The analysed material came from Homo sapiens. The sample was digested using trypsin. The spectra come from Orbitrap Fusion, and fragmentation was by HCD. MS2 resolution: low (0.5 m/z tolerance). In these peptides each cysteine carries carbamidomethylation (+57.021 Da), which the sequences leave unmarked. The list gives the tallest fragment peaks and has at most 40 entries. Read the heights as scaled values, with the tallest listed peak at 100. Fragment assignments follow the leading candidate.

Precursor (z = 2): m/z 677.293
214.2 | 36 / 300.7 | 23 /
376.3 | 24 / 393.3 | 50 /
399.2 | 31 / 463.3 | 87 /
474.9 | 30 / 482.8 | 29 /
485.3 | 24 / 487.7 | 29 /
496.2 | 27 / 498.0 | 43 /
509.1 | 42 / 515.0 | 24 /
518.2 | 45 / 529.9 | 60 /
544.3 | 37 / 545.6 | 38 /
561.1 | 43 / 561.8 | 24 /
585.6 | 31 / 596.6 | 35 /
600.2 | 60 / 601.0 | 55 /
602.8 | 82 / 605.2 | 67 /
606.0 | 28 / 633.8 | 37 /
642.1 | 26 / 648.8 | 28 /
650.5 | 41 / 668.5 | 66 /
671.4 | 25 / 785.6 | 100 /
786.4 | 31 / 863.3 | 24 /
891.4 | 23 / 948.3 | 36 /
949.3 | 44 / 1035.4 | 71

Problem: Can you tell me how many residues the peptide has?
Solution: 14 amino acid residues.

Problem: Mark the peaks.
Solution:
- 463.3: y5
- 600.2: y6 +H
- 785.6: y8 +GQ
- 393.3: y8(2+)
- 1035.4: y10 +SY
- 561.8: y11(2+) +S
- 605.2: y12(2+) +S
- 648.8: y13(2+) +S
- 891.4: b9
- 214.2: b3-18
- 863.3: a9
- 474.9: y9(2+) or b10(2+)
- 518.2: y10(2+) or b11(2+)
- 948.3: y9 or b10
- 668.5: precursor-18(2+)
- 786.4: y8 13C

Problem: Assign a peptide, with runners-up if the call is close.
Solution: GSSSSYGQHGSGSR, secure

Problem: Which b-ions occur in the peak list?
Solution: b9.

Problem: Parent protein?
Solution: Hornerin (HRNR, Q86YZ3), residues 278 to 291.